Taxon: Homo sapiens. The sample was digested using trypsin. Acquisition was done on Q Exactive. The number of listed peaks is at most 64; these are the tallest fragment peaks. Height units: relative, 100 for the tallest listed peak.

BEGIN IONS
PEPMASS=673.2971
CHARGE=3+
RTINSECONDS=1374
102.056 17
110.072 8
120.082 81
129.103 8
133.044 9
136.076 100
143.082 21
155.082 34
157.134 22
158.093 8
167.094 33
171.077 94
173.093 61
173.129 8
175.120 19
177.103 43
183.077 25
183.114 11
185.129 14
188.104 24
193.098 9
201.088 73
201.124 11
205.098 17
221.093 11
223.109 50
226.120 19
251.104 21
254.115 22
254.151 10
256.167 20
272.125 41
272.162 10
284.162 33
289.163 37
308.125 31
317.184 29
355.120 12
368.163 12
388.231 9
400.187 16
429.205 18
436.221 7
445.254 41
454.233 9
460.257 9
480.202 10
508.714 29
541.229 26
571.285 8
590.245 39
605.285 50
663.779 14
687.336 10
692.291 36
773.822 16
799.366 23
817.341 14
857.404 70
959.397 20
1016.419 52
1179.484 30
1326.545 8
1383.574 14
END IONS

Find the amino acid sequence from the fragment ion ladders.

With m/z 673.2971 and charge 3+, the precursor has a neutral mass of 2016.869 Da.

y ions read from the C-terminal end; the starting point is water plus a proton (19.018):
y1 175.120: +156.102 = R
y? 289.163: +114.043 = maybe N, or G + G
y? 388.231: +99.068 = V
y? 445.254: +57.023 = G
y? 605.285: +160.031 = C(+57.02)
y? 799.366: +194.081 = H(+57.02)
y? 959.397: +160.031 = C(+57.02)
y? 1016.419: +57.022 = G
y? 1179.484: +163.065 = Y
y? 1326.545: +147.061 = F
y? 1383.574: +57.029 = G
Last y -> MH+ (whole peptide): 634.30 = an unread stretch

b series | from N-terminus | start H+ (1.007):
b2 201.088: +200.081 = a gap consistent with A + E
b3 272.125: +71.037 = A

The complement of y 1383.574 lies 363.19 from b 272.125: an unread stretch

Putting the steps together: [gap 200.081]A[gap 363.19]GFYGC[Carbamidomethyl]H[Carbamidomethyl]C[Carbamidomethyl]GV[gap 114.043]R. This is not a full sequence.

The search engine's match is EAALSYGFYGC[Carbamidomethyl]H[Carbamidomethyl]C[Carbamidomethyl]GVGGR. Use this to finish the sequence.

200.081 Da is EA, whose residues add up to 200.080.
363.19 Da is LSY, whose residues add up to 363.179.
114.043 Da is GG, whose residues add up to 114.043.
Its calculated mass is 2016.857 Da, and the precursor gives 2016.869.

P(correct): 90%
Fragment matches: 175.120 [y1]; 289.163 [y3]; 388.231 [y4]; 445.254 [y5]; 605.285 [y6]; 799.366 [y7]; 400.187 [y7^2+]; 959.397 [y8]; 480.202 [y8^2+]; 1016.419 [y9]; 508.714 [y9^2+]; 1179.484 [y10]; 590.245 [y10^2+]; 1326.545 [y11]; 663.779 [y11^2+]; 1383.574 [y12]; 692.291 [y12^2+]; 773.822 [y13^2+]; 817.341 [y14^2+]; 201.088 [b2]; 272.125 [b3]; 158.093 [y1-NH3]; 183.077 [b2-H2O]; 254.115 [b3-H2O]; 454.233 [b5-H2O]; 102.056 [a1]; 173.093 [a2]; 143.082 [int(AA)]; 157.134 [int(AL-CO)]; 173.129 [int(LS-CO)]; 177.103 [int(GF-CO)]; 183.114 [int(LS-H2O)]; 185.129 [int(AL)]; 193.098 [int(YG-CO)]; 201.124 [int(LS)]; 205.098 [int(GF)]; 221.093 [int(YG)]; 223.109 [int(SY-CO)]; 251.104 [int(SY)]; 254.151 [int(ALS-H2O)]; 256.167 [int(AAL)]; 272.162 [int(ALS)]; 308.125 [int(SYG)]; 355.120 [int(C[Carbamidomethyl]H[Carbamidomethyl])]; 368.163 [int(YGF)]; 110.072 [immonium H]; 120.082 [immonium F]; 133.044 [immonium C(cam)]; 136.076 [immonium Y]